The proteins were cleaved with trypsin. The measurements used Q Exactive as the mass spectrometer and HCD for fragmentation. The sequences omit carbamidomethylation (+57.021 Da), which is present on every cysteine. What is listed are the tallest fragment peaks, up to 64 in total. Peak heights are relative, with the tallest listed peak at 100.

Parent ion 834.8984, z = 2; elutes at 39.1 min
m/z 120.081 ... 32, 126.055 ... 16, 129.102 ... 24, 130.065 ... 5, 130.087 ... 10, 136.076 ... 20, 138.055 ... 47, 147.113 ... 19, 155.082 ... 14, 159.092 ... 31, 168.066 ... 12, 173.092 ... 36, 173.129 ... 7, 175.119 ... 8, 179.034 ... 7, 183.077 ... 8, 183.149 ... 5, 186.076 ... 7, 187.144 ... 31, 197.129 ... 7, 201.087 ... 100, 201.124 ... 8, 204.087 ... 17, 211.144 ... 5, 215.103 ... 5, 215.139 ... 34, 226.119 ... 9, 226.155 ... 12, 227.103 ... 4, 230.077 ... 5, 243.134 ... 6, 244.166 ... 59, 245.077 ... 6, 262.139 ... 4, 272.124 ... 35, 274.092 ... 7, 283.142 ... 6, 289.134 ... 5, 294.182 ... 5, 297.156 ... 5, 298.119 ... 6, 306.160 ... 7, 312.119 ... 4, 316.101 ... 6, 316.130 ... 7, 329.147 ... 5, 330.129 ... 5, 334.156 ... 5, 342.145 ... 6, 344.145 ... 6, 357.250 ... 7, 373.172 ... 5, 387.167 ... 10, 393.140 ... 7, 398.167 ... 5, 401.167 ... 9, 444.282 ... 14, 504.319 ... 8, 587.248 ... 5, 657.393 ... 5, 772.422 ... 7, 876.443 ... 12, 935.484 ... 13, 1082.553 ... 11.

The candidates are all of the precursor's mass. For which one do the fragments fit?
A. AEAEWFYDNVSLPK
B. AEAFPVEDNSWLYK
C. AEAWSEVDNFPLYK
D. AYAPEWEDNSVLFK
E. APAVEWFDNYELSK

Answer: A (AEAEWFYDNVSLPK).

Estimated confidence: confident
Fragment ions: 120.081 [immonium F] | 129.102 [y1-H2O] | 130.087 [y1-NH3] | 136.076 [immonium Y] | 147.113 [y1] | 159.092 [immonium W] | 173.092 [a2] | 173.129 [int SL-CO] | 183.077 [b2-H2O] | 183.149 [int LP-CO] | 201.087 [b2] | 201.124 [int SL] | 211.144 [int LP] | 226.155 [y2-H2O] | 230.077 [int DN] | 244.166 [y2] | 272.124 [b3] | 298.119 [int EW-H2O] | 306.160 [int WF-CO] | 312.119 [int EAE-H2O] | 316.130 [int EW] | 329.147 [int DNV] | 330.129 [int EAE] | 334.156 [int WF] | 357.250 [y3] | 373.172 [a4] | 387.167 [int AEW] | 393.140 [int YDN] | 401.167 [b4] | 444.282 [y4] | 587.248 [b5] | 657.393 [y6] | 772.422 [y7] | 935.484 [y8] | 1082.553 [y9]